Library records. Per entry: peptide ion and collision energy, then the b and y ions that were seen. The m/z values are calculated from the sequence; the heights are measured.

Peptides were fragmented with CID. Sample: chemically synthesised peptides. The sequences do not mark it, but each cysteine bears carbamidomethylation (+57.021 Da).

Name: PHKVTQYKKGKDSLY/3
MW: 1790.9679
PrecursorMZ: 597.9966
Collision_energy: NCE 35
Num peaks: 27
182.081 1 y(1)+
235.119 21 b(2)+
363.214 1 b(3)+
405.721 2 y(7)++
462.282 2 b(4)+
469.769 2 y(8)++
491.777 5 b(8)++
497.224 1 y(4)+
551.301 2 y(9)++
555.825 7 b(9)++
563.330 5 b(5)+
584.335 3 b(10)++
615.330 1 y(10)++
625.319 4 y(5)+
648.383 2 b(11)++
665.854 9 y(11)++
682.341 8 y(6)+
691.389 2 b(6)+
705.896 6 b(12)++
715.388 32 y(12)++
749.412 4 b(13)++
779.435 100 y(13)++
805.954 15 b(14)++
810.436 8 y(7)+
847.965 12 y(14)++
854.452 4 b(7)+
982.547 1 b(8)+

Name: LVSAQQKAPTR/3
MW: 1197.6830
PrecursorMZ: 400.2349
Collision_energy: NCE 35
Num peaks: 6
213.160 9 b(2)+
371.229 1 b(4)+
373.219 2 y(3)+
450.257 1 y(8)++
493.773 100 y(9)++
543.307 6 y(10)++

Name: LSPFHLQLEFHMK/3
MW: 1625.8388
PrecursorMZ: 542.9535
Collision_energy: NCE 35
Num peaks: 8
201.123 15 b(2)+
523.279 2 y(8)++
562.281 4 y(4)+
591.808 2 y(9)++
691.323 4 y(5)+
713.869 100 y(11)++
757.385 40 y(12)++
804.407 4 y(6)+

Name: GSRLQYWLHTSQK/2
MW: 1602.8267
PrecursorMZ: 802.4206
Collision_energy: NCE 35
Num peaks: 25
275.171 2 y(2)+
301.162 8 b(3)+
362.203 22 y(3)+
414.246 5 b(4)+
446.227 2 b(7)++
463.251 32 y(4)+
542.305 18 b(5)+
571.299 30 b(9)++
600.310 55 y(5)+
621.823 35 b(10)++
665.339 22 b(11)++
705.368 27 b(6)+
713.394 30 y(6)+
729.368 90 b(12)++
730.394 25 y(11)++
773.910 5 y(12)++
891.447 48 b(7)+
899.473 22 y(7)+
1004.531 100 b(8)+
1062.537 15 y(8)+
1141.590 73 b(9)+
1190.595 2 y(9)+
1242.638 25 b(10)+
1303.679 8 y(10)+
1329.670 10 b(11)+

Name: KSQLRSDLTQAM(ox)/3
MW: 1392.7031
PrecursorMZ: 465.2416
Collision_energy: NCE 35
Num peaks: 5
166.053 5 y(1)+
237.090 6 y(2)+
515.288 6 b(9)++
579.281 17 y(5)+
614.836 100 b(11)++

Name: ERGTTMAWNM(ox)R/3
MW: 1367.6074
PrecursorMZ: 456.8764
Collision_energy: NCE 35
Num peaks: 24
175.119 5 y(1)+
218.602 4 y(3)++
273.138 2 b(5)++
286.151 2 b(2)+
311.642 75 y(4)++
322.154 11 y(2)+
338.658 27 b(6)++
343.172 7 b(3)+
347.160 80 y(5)++
374.176 72 b(7)++
412.681 20 y(6)++
436.197 94 y(3)+
444.220 5 b(4)+
467.216 19 b(8)++
524.237 19 b(9)++
542.239 1 y(9)++
545.268 15 b(5)+
597.755 5 b(10)++
620.290 3 y(10)++
622.277 100 y(4)+
676.308 41 b(6)+
693.314 44 y(5)+
747.345 41 b(7)+
933.425 2 b(8)+

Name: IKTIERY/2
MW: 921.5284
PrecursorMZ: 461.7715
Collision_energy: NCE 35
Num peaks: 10
182.081 7 y(1)+
242.186 9 b(2)+
338.182 6 y(2)+
343.234 2 b(3)+
371.235 17 b(6)++
467.225 6 y(3)+
580.309 12 y(4)+
585.361 2 b(5)+
681.357 100 y(5)+
741.462 4 b(6)+

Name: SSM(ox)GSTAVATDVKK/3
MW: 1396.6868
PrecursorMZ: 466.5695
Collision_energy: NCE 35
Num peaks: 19
147.113 3 y(1)+
175.071 7 b(2)+
295.679 2 y(5)++
322.107 2 b(3)+
331.198 4 y(6)++
374.276 3 y(3)+
380.732 4 y(7)++
416.250 2 y(8)++
489.303 2 y(4)+
510.290 3 y(10)++
538.801 33 y(11)++
590.351 7 y(5)+
612.319 100 y(12)++
626.298 1 b(13)++
638.245 5 b(7)+
655.835 7 y(13)++
661.388 14 y(6)+
737.313 2 b(8)+
760.456 2 y(7)+

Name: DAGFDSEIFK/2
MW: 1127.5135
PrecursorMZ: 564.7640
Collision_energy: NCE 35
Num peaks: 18
187.071 14 b(2)+
244.093 17 b(3)+
294.181 12 y(2)+
391.161 26 b(4)+
407.265 4 y(3)+
443.221 4 y(7)++
471.732 13 y(8)++
506.188 10 b(5)+
507.251 7 y(9)++
536.308 5 y(4)+
593.220 2 b(6)+
623.340 21 y(5)+
722.263 3 b(7)+
738.367 100 y(6)+
835.347 11 b(8)+
885.435 24 y(7)+
942.457 90 y(8)+
982.415 10 b(9)+